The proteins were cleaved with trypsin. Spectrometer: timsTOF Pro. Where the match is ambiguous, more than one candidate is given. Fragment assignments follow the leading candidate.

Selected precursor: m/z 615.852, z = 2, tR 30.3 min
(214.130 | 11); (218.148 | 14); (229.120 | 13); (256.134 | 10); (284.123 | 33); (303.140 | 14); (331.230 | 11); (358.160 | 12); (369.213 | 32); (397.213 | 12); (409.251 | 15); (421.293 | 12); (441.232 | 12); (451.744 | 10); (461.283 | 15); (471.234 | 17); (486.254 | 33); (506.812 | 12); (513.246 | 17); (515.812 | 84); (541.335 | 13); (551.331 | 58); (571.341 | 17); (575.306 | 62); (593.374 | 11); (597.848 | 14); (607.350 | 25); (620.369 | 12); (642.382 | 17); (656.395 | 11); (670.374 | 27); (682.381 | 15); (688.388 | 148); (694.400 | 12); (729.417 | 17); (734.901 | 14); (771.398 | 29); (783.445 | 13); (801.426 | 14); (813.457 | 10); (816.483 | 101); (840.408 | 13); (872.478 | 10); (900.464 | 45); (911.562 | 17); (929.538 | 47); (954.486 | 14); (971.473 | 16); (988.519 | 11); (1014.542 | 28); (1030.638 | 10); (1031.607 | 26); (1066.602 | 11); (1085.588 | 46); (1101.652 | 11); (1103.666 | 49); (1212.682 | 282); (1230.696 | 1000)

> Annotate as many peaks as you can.
- 218.148: y2
- 284.123: b3-H2O
- 331.230: y3
- 358.160: int. LDE
- 397.213: b4-H2O
- 486.254: int. KLDE
- 506.812: y9-H2O++
- 515.812: y9++
- 551.331: y10++
- 575.306: y5
- 656.395: b6
- 670.374: y6-H2O
- 688.388: y6
- 816.483: y7
- 872.478: a8
- 900.464: b8
- 911.562: y8-H2O
- 1101.652: y10
- 1230.696: precursor

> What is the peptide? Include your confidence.
EATLKLDELAK
Probability: 99%